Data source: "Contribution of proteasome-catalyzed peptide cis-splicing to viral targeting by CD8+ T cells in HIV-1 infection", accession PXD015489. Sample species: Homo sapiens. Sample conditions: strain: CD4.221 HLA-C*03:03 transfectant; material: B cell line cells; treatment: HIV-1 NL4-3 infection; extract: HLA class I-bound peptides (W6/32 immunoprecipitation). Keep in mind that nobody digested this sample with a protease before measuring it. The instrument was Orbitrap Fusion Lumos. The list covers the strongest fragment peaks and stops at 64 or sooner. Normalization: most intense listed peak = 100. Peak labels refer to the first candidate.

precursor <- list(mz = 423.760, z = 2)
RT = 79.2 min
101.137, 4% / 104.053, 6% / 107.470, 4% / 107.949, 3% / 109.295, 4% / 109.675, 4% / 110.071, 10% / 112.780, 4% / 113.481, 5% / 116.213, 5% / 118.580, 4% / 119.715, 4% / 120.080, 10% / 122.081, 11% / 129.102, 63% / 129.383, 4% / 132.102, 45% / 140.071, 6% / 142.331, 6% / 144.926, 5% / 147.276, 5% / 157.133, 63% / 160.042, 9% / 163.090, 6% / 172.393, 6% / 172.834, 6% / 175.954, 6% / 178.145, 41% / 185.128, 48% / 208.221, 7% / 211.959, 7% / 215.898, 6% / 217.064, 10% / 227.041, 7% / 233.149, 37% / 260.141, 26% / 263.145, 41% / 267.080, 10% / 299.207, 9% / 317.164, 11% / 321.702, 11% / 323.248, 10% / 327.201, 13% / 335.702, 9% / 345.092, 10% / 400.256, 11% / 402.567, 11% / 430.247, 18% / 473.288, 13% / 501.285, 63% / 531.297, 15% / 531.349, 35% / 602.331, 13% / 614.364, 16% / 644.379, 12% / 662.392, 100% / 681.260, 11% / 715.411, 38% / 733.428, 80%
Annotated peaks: y1 = 132.102, y2 = 233.149, y5 = 531.349, y6 = 662.392, y7 = 733.428, b2 = 185.128, b5 = 501.285, b6 = 614.364, b7 = 715.411, y6-H2O = 644.379, a2 = 157.133, a5 = 473.288, internal-MK = 260.141, internal-KGL = 299.207, internal-MKG = 317.164, internal-KGLT = 400.256, internal-MKGL = 430.247, imm(M) = 104.053
Interpretation: LAMKGLTL
Assignment confidence: 99%
Molecular formula: C38H71N9O10S
Intensity explained: 60%
Measured neutral mass: 845.505 Da